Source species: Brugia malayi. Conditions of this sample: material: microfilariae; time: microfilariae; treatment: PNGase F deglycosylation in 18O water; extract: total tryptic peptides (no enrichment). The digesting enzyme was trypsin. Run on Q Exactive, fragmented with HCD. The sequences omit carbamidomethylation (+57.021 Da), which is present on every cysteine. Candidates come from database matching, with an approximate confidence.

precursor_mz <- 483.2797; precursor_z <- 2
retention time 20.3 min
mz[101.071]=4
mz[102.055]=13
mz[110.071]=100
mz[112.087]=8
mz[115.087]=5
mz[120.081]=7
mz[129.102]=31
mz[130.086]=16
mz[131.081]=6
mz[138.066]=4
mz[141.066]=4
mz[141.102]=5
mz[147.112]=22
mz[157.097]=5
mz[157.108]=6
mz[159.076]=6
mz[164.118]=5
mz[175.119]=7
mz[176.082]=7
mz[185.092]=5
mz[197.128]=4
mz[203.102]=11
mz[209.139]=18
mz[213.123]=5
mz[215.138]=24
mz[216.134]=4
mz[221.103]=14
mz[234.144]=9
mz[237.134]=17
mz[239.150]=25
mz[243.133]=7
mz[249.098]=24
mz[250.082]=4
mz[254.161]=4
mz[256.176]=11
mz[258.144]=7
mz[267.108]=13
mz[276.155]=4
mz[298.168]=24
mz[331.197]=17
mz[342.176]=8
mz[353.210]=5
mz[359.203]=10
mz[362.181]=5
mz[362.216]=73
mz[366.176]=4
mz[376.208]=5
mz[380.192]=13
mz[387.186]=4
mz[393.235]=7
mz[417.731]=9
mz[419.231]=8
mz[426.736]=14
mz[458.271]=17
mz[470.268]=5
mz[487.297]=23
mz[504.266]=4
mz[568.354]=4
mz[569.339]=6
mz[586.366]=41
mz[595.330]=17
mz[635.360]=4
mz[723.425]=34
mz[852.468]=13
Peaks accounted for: y1+ +K = 147.112 | y2+ +S = 234.144 | y3+ +P = 331.197 | y4+ +R = 487.297 | y5+ +V = 586.366 | y6+ +H = 723.425 | y6++ = 362.216 | y7+ +E = 852.468 | y7++ = 426.736 | b2+ +IE = 243.133 | b3+ +H = 380.192 | b5+ +VR = 635.360 | y1-H2O+ = 129.102 | y1-NH3+ = 130.086 | y2-H2O+ = 216.134 | y4-NH3+ = 470.268 | y5-H2O+ = 568.354 | y5-NH3+ = 569.339 | y6-H2O++ = 353.210 | y7-H2O++ = 417.731 | b3-H2O+ = 362.181 | a2+ = 215.138 | internal PS-CO = 157.097 | internal PS = 185.092 | internal HV-CO = 209.139 | internal HV = 237.134 | internal EH-H2O = 249.098 | internal RP = 254.161 | internal VR = 256.176 | internal EH = 267.108 | internal EHV = 366.176 | internal HVR = 393.235 | imm. E = 102.055 | imm. H = 110.071 | imm. R-NH3 = 112.087
Likeliest peptide: IEHVRPSK
Match confidence: 0.99
Modifications: none | Precursor mass error: -0.6 ppm | Cleavages seen: 7 of 7 | Residues the ladder does not order: none